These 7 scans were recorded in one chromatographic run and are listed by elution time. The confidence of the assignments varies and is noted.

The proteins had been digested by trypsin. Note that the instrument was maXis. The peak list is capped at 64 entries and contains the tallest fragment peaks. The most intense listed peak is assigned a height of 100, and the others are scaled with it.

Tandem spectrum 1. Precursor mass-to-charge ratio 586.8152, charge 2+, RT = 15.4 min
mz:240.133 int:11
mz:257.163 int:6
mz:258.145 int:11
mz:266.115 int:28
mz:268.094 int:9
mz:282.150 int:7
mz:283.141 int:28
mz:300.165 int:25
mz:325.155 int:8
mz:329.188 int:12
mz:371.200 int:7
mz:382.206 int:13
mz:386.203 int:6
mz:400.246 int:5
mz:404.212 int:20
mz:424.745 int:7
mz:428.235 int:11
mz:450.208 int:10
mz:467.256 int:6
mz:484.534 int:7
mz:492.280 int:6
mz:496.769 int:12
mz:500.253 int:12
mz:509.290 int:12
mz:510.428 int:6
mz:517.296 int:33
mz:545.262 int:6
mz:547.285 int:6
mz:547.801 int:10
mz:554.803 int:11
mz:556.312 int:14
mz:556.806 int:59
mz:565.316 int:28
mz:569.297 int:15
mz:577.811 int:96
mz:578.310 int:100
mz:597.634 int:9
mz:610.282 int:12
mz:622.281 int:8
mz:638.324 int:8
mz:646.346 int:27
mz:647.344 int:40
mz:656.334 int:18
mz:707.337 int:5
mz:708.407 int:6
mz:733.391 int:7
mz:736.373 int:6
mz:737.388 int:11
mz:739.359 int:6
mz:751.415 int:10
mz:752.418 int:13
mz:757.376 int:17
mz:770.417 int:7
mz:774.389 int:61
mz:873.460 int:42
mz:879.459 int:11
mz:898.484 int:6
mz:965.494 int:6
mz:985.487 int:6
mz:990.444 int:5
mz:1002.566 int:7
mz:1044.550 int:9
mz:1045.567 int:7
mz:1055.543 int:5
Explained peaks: y3 = 404.212, y4 = 517.296, y5 = 646.346, y6 = 774.389, y7 = 873.460, y8 = 1044.550, b2 = 300.165, b5 = 656.334, y2-H2O = 258.145, y3-H2O = 386.203, y6-NH3 = 757.376, y7-H2O^2 = 428.235, b2-NH3 = 283.141, b3-NH3 = 382.206, b4-H2O = 509.290, b5-H2O = 638.324, b6-H2O = 751.415, b7-H2O = 879.459, p-H2O^2 = 577.811, p-NH3^2 = 578.310
Best candidate: QK[+43.0058]VQELQEK [90%]
Modified residues: carbamylation on K2; Intensity explained: 54%; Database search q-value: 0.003; Residues whose order the peaks leave open: Q7-K9

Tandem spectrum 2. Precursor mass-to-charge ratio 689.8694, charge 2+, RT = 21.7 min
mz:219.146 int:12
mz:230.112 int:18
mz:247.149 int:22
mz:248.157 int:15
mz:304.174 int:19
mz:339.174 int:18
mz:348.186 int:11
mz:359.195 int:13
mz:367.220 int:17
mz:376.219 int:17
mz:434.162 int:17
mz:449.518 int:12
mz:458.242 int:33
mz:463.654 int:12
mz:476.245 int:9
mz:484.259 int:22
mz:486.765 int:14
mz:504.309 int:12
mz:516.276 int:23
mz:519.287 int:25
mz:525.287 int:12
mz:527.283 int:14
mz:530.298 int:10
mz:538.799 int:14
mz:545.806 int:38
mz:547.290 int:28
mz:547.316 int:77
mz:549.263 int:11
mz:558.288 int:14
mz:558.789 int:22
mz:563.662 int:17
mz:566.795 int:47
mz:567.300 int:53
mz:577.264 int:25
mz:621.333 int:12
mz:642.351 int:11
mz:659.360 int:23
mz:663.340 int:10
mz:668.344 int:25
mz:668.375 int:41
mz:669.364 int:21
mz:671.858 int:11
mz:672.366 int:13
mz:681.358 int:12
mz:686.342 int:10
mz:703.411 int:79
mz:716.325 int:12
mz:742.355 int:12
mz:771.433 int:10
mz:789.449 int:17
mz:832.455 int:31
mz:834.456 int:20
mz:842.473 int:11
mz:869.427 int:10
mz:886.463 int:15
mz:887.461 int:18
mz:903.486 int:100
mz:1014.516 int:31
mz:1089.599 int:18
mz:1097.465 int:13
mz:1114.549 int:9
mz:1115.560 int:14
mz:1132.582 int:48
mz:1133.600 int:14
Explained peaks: y2 = 248.157, y3 = 376.219, y4 = 547.316, y6 = 703.411, y7 = 832.455, y8 = 903.486, y9^2 = 516.276, y10 = 1132.582, y10^2 = 566.795, b3 = 348.186, b4 = 476.245, b5 = 547.290, y3-NH3 = 359.195, y4-NH3 = 530.298, y8-NH3 = 886.463, y9-NH3 = 1014.516, y10-NH3 = 1115.560, y10-NH3^2 = 558.288, b4-H2O = 458.242, b7-NH3 = 716.325, b10-NH3 = 1114.549, a2 = 219.146, a5 = 519.287, p-NH3^2 = 681.358, int(TQ) = 230.112, y10^2 iso1 = 567.300
Best candidate: FVTQAEGVK[+43.0058]QTK [90%]
Modified residues: carbamylation on K9; Intensity explained: 54%; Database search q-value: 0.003; Residues whose order the peaks leave open: F1-V2, G7-V8, T11-K12

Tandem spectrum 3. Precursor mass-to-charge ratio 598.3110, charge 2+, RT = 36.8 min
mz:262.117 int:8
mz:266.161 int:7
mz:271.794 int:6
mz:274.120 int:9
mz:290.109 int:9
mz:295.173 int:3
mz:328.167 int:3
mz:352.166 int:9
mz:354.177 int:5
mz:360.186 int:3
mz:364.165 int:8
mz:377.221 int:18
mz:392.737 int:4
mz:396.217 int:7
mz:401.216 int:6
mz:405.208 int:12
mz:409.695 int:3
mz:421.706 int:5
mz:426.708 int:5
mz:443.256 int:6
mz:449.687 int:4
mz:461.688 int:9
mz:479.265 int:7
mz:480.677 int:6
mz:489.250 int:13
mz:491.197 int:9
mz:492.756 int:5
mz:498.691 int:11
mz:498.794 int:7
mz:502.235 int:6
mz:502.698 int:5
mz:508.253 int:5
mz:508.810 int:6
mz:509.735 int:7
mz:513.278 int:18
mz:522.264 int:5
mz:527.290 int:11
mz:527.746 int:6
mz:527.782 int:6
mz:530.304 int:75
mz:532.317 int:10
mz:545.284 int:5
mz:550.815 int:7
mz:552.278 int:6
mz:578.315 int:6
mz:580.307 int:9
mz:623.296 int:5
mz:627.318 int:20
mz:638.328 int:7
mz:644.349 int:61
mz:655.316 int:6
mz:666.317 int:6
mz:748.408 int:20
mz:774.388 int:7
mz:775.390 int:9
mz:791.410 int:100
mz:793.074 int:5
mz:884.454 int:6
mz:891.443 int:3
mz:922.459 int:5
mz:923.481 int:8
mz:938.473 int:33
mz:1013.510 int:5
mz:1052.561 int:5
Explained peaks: y4 = 530.304, y5 = 644.349, y6 = 791.410, y6^2 = 396.217, y7 = 938.473, b4 = 405.208, b5 = 552.278, b6 = 666.317, y4-NH3 = 513.278, y5-NH3 = 627.318, y6-NH3 = 774.388, a6 = 638.328, int(FN) = 262.117, int(LFFN) = 522.264
Best candidate: GSLFFNPK[+43.0058]SR [40%]

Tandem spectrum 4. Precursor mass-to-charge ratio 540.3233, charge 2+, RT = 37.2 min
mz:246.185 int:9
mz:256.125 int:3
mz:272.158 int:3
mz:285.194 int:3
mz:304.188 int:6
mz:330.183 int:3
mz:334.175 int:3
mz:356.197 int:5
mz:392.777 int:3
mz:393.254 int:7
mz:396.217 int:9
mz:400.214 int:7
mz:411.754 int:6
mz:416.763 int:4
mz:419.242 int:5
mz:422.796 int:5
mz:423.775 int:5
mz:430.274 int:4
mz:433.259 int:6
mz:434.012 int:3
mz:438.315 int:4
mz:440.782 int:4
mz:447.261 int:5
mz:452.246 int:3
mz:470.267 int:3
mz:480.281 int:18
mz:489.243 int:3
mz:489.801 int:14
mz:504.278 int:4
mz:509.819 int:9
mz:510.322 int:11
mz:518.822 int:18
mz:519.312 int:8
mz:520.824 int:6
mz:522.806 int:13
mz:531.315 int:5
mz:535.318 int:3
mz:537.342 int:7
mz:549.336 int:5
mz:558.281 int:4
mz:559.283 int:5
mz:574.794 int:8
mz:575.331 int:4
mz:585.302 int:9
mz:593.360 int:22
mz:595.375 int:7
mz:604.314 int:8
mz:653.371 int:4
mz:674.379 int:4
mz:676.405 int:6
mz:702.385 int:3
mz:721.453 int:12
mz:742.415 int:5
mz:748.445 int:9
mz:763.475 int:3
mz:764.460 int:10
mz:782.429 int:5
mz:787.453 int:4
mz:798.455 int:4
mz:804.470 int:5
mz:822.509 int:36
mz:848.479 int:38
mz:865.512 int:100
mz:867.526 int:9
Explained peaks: y2 = 246.185, y3 = 393.254, y4 = 480.281, y5 = 593.360, y6 = 764.460, y7 = 865.512, y7^2 = 433.259, y8^2 = 489.801, y7-NH3 = 848.479, b4-NH3 = 470.267, p-H2O^2 = 531.315, int(K[+43.0058]L) = 285.194, int(SFV) = 334.175, int(LSFV) = 447.261
Best candidate: TITK[+43.0058]LSFVK [90%]
Modified residues: carbamylation on K4; Intensity explained: 43%; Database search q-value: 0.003; Residues whose order the peaks leave open: V8-K9

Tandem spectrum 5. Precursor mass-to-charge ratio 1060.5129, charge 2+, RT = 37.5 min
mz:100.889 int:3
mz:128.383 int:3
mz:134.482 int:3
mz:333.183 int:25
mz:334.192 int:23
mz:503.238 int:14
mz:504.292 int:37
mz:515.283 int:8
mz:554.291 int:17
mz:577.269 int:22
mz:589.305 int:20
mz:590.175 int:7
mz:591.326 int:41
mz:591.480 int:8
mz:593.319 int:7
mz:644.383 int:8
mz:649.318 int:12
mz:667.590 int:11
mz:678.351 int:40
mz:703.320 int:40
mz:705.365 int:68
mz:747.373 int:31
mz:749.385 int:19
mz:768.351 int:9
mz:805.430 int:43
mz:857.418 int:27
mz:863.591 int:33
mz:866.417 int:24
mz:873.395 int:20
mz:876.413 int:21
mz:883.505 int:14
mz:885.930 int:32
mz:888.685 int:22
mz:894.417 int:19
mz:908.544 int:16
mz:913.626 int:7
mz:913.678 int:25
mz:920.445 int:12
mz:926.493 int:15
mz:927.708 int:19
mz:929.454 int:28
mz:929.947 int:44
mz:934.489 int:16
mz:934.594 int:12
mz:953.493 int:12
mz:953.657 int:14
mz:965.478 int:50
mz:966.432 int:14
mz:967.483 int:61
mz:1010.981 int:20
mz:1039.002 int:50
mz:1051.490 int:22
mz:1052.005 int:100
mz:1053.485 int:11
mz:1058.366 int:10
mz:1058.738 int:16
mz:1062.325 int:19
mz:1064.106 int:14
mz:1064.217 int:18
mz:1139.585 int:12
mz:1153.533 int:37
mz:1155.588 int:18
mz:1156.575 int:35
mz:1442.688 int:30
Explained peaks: y3 = 333.183, y4 = 504.292, y5 = 591.326, y6 = 705.365, y8 = 967.483, y10 = 1155.588, y13 = 1442.688, y16^2 = 857.418, y17^2 = 885.930, y18^2 = 929.454, y19^2 = 1010.981, b7 = 678.351, b9 = 894.417, b12 = 1153.533, y18-H2O^2 = 920.445, b6-H2O = 589.305, b8-H2O = 747.373, b9-H2O = 876.413, p-NH3^2 = 1052.005
Best candidate: VYSGSLASEASTYVNSK[+43.0058]GTR [25%]

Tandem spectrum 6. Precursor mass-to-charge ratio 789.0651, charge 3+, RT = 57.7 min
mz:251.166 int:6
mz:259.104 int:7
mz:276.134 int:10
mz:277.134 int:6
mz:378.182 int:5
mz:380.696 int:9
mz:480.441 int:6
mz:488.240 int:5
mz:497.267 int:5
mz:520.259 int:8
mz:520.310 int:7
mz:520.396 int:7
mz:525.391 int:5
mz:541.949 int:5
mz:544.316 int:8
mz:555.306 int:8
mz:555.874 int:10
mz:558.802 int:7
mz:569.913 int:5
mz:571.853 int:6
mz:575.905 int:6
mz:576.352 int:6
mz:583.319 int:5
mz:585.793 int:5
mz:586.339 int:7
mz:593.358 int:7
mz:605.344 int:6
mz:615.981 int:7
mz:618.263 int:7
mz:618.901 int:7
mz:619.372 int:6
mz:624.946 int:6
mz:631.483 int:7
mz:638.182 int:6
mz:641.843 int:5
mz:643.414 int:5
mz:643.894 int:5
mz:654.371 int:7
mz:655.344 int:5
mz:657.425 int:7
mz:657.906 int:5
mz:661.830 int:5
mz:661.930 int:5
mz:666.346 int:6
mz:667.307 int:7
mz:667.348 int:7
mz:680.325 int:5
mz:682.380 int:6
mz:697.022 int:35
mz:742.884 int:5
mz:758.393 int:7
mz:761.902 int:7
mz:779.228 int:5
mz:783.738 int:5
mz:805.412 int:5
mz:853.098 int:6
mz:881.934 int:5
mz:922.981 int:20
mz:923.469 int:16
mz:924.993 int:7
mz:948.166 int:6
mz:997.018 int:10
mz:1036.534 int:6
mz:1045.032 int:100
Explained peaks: y8 = 758.393, y17^2 = 922.981, y19^2 = 1045.032, b2 = 276.134, b4 = 520.259, y19-NH3^2 = 1036.534, b2-NH3 = 259.104, b10-H2O^2 = 605.344
Best candidate: FQPFPIRPMLYSEGFGPAGPR as its M+1 isotope [35%]

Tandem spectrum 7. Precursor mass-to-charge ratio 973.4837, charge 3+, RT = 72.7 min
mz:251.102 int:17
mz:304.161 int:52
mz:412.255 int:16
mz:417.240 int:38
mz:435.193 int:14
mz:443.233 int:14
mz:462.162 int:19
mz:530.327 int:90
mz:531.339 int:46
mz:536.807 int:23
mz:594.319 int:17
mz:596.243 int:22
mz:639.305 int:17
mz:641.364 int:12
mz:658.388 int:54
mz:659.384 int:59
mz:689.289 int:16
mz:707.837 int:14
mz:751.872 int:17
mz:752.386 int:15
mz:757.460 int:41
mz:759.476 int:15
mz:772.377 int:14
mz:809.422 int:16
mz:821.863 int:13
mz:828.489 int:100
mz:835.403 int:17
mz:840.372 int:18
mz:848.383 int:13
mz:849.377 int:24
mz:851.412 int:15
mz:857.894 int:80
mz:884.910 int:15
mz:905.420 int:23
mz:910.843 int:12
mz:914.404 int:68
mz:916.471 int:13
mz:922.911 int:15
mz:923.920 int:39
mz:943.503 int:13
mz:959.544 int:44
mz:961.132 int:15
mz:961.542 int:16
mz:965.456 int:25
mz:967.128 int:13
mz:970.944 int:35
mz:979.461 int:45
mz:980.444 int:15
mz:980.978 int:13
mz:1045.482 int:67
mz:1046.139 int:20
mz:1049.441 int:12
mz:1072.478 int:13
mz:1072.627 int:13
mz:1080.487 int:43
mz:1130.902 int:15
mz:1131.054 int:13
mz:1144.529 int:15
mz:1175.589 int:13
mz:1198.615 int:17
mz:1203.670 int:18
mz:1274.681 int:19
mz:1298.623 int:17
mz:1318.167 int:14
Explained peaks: y2 = 304.161, y3 = 417.240, y4 = 530.327, y5 = 658.388, y6 = 757.460, y7 = 828.489, y8 = 959.544, y9 = 1072.627, y9^2 = 536.807, y10 = 1203.670, y11 = 1274.681, y13^2 = 752.386, y16^2 = 916.471, b2 = 251.102, b7 = 772.377, b16^2 = 821.863, b18^2 = 922.911, b19^2 = 979.461, b21^2 = 1080.487, y5-NH3 = 641.364, b17-H2O^2 = 848.383, b18-NH3^2 = 914.404, b19-NH3^2 = 970.944, b25-NH3^2 = 1298.623, p-NH3^3 = 967.128, int(AVQL) = 412.255
Best candidate: SYAAEIHAQGGTNINDAMLMAVQLLER as its M+2 isotope [95%]
Modified residues: none; Intensity explained: 50%; Residues whose order the peaks leave open: S1-Y2, A3-H7, A8-G11, T12-I14, N15-D16, E26-R27